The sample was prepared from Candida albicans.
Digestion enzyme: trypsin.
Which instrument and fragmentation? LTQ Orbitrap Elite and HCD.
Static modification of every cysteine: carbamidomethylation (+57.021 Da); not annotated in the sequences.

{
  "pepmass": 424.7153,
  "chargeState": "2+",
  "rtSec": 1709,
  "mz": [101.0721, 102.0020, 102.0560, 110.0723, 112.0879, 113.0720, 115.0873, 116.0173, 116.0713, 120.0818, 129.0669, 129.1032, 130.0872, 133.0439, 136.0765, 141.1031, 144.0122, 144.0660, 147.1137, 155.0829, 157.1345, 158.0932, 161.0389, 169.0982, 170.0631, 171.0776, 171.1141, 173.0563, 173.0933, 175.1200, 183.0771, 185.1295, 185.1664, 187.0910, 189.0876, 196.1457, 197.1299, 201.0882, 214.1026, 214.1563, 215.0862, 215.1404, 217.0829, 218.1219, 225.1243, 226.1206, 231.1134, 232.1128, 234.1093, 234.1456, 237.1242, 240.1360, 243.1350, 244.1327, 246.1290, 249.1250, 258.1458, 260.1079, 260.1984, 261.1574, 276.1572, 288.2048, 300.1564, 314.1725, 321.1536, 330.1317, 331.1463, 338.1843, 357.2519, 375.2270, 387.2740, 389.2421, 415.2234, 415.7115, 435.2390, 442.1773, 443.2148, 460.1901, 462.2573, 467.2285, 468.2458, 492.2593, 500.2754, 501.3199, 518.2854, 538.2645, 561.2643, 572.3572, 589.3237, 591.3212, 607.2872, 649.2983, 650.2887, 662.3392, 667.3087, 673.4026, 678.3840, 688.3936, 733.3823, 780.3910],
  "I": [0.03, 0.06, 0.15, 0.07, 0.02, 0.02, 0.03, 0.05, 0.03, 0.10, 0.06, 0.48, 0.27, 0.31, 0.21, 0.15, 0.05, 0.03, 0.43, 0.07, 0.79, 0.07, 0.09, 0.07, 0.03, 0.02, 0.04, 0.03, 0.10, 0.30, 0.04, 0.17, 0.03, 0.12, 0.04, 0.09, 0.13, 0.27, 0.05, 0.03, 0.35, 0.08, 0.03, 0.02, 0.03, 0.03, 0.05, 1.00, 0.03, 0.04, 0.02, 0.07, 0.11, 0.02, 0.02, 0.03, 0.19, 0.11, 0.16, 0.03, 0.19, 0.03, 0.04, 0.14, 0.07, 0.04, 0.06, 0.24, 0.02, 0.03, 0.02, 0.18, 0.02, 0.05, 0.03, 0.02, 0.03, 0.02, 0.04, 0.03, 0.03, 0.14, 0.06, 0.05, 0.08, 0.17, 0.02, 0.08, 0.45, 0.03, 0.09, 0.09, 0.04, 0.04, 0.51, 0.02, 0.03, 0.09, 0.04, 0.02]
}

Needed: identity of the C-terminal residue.
The residue is lysine (K).

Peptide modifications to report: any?
No, none.

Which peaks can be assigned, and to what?
147.1137 = y1, 276.1572 = y2, 389.2421 = y3, 518.2854 = y4, 589.3237 = y5, 688.3936 = y6, 260.1079 = b2, 331.1463 = b3, 460.1901 = b4, 129.1032 = y1-H2O, 130.0872 = y1-NH3, 258.1458 = y2-H2O, 500.2754 = y4-H2O, 442.1773 = b4-H2O, 133.0439 = a1, 232.1128 = a2, 415.7115 = precursor-H2O++, 300.1564 = int VAE, 314.1725 = int AEL, 443.2148 = int AELE, 102.0560 = imm(E)

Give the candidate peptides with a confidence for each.
CVAELEK - 0.99

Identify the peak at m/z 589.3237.
The peak at m/z 589.3237 is y5: the last 5 residues (AELEK), charge 1+.

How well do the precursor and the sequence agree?
From the calculated m/z, 424.7128, an error of +6.0 ppm follows.

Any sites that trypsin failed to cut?
It has none.

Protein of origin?
Hmx1p (HMX1, Q5AB97), residues 243 to 249.